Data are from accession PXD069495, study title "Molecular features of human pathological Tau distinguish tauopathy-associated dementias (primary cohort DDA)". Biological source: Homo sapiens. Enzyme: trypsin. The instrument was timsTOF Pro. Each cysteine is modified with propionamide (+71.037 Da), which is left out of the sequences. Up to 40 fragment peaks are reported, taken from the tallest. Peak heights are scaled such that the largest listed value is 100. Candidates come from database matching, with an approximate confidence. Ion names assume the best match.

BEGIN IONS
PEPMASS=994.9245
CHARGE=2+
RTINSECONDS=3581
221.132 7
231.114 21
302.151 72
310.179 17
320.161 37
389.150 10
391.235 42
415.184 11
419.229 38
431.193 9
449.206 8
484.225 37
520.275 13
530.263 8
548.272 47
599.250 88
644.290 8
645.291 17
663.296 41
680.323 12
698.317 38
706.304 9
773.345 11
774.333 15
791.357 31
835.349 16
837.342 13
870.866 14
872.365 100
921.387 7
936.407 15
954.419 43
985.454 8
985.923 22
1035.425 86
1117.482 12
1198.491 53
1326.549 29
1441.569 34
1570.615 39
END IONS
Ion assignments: 221.132 [a2] | 231.114 [b2-H2O] | 302.151 [b3-H2O] | 310.179 [y2] | 320.161 [b3] | 389.150 [internal CVD] | 391.235 [a4] | 415.184 [internal AVED] | 419.229 [b4] | 484.225 [y3] | 520.275 [a5] | 530.263 [b5-H2O] | 548.272 [b5] | 599.250 [y4] | 645.291 [b6-H2O] | 663.296 [b6] | 698.317 [y5] | 773.345 [b7-H2O] | 774.333 [b7-NH3] | 791.357 [b7] | 835.349 [y12++] | 870.866 [y13++] | 872.365 [y6] | 921.387 [y14++] | 936.407 [b8-H2O] | 954.419 [b8] | 985.923 [precursor-H2O++] | 1035.425 [y7] | 1117.482 [b9] | 1198.491 [y8] | 1326.549 [y9] | 1441.569 [y10] | 1570.615 [y11]
Likeliest peptide: FTAVEDQYYCVDCYK
Match probability: 0.99
Molecular formula: C89H125N19O29S2 | Monoisotopic mass: 1987.8332 Da | Error: +0.6 ppm | Matched intensity: 94% | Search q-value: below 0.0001 | From protein: Four and a half LIM domains protein 1 (FHL1, Q13642) | Residues: 200-214 | Protein's organism: Homo sapiens | Precursor neutral mass: 1987.834 Da | Order not fixed by the main ion series: Y14-K15